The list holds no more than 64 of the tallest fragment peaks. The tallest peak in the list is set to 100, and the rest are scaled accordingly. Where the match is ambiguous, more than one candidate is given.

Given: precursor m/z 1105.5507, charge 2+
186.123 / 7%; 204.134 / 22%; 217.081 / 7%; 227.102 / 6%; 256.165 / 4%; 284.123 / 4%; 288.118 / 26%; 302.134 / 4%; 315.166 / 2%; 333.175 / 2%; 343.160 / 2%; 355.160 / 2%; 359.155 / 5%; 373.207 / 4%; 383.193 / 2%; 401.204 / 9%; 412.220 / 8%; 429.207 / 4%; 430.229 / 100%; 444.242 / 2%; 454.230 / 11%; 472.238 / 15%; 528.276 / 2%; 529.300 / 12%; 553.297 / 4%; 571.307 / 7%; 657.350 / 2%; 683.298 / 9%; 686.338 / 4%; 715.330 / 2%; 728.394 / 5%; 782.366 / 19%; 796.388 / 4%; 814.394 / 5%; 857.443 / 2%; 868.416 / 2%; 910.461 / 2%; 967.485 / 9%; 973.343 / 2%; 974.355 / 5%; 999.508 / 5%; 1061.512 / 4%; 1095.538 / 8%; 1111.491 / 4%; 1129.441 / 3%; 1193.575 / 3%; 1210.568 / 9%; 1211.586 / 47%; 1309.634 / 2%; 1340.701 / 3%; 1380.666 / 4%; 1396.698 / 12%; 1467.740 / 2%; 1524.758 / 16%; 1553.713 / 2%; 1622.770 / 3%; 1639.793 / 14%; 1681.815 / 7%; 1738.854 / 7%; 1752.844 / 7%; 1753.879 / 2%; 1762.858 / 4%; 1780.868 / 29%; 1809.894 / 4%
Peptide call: SEALAVDGAGKPGAEEAQVPEGK 99%
Formula: C93H152N26O36 | Precursor error: +0.3 ppm | Explained intensity: 79% | Neutral mass: 2209.087 Da | Order not shown by the fragments: S1-E2, G10-K11, P12-E15, G22-K23
Interpreted peaks: y2-H2O (186.123) | y2 (204.134) | b2 (217.081) | internal PE (227.102) | internal ALA (256.165) | internal PEG (284.123) | b3 (288.118) | y3-H2O (315.166) | y3 (333.175) | internal AVDG (343.160) | internal PGAE (355.160) | a4 (373.207) | b4-H2O (383.193) | b4 (401.204) | y4-H2O (412.220) | y4 (430.229) | a5 (444.242) | b5-H2O (454.230) | b5 (472.238) | y5 (529.300) | b6-H2O (553.297) | b6 (571.307) | y6 (657.350) | b7 (686.338) | y7 (728.394) | b9-H2O (796.388) | b9 (814.394) | y8 (857.443) | b11 (999.508) | y12-H2O (1193.575) | y12 (1211.586) | y14 (1396.698) | y15 (1467.740) | y16 (1524.758) | y17-NH3 (1622.770) | y17 (1639.793) | b18 (1681.815) | y18 (1738.854) | b19-H2O (1762.858) | b19 (1780.868) | y19 (1809.894)

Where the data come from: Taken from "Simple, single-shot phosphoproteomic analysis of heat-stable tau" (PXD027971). Species in the dataset: Macaca mulatta and Rattus norvegicus. Heat-stable (boiled, high salt, beta-mercaptoethanol) brain lysate; DTT or TCEP reduction, iodoacetamide alkylation, trypsin digestion, C18 desalting; total or TiO2-enriched phosphopeptides; nanoAcquity C18 140 min gradient, Q Exactive Plus, top-20 DDA HCD. Sample details: material: dorsolateral prefrontal cortex; time: 25.3 years of age; age group: aged; extract: heat-stable fraction, total lysate (unenriched). Protease used: trypsin.